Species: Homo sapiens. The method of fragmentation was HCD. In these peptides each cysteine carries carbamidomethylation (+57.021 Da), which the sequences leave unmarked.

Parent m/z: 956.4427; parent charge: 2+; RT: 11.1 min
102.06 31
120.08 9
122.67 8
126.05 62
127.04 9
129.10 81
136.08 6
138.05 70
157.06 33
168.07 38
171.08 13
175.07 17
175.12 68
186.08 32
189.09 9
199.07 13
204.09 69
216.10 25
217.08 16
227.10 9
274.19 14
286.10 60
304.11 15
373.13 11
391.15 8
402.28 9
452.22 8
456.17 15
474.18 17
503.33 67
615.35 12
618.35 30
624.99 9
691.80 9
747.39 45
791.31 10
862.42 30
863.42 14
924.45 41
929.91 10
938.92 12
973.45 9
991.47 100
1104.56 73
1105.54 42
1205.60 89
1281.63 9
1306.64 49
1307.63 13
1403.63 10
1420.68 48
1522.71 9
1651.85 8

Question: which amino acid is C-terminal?
R = arginine.

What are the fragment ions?
175.12 is y1 +R, 274.19 is y2 +V, 402.28 is y3 +K, 503.33 is y4 +T, 618.35 is y5 +D, 747.39 is y6 +E, 862.42 is y7 +D, 991.47 is y8 +E, 1104.56 is y9 +I, 1205.60 is y10 +T, 1306.64 is y11 +T, 1420.68 is y12 +N, 175.07 is b2 +SS, 304.11 is b3 +E, 391.15 is b4 +S, 973.45 is y8-H2O, 157.06 is b2-H2O, 286.10 is b3-H2O, 373.13 is b4-H2O, 474.18 is b5-H2O, 791.31 is b8-NH3, 171.08 is internal-ST-H2O, 189.09 is internal-ST, 199.07 is internal-SE-H2O, 216.10 is internal-TN, 217.08 is internal-SE, 102.06 is imm. E

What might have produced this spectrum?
{"SSESTNTTIEDEDTKVR": "very high"}